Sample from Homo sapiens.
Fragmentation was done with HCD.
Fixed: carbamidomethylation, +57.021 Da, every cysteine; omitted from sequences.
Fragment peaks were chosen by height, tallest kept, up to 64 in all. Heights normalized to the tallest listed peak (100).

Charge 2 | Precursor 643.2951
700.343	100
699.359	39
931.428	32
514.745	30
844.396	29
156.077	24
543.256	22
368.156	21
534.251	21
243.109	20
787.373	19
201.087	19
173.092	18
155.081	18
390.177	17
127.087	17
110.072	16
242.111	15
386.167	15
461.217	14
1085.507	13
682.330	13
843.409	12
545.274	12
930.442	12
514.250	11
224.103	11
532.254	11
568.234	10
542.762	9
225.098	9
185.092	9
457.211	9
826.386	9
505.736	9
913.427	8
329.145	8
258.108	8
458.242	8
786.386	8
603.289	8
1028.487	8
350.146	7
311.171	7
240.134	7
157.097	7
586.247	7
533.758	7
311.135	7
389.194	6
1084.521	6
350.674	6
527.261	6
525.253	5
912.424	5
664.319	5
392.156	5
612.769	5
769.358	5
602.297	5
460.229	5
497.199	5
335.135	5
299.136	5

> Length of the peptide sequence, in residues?
14 residues.

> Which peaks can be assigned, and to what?
156.077	y1
243.109	y2
390.177	y3
461.217	y4
532.254	y5
603.289	y6
700.343	y7
350.674	y7^2+
787.373	y8
844.396	y9
931.428	y10
1028.487	y11
514.745	y11^2+
1085.507	y12
543.256	y12^2+
201.087	b2
258.108	b3
586.247	b7
225.098	y2-H2O
682.330	y7-H2O
769.358	y8-H2O
826.386	y9-H2O
913.427	y10-H2O
457.211	y10-H2O^2+
505.736	y11-H2O^2+
534.251	y12-H2O^2+
568.234	b7-H2O
173.092	a2
127.087	internal-GP-CO
155.081	internal-GP
157.097	internal-PS-CO
185.092	internal-PS
240.134	internal-PAA
299.136	internal-GPSG
311.171	internal-PAAA
329.145	internal-PSGS
458.242	internal-PAAAF
545.274	internal-PAAAFS
110.072	imm. H

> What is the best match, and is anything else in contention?
AEGPSGSPAAAFSH - 0.99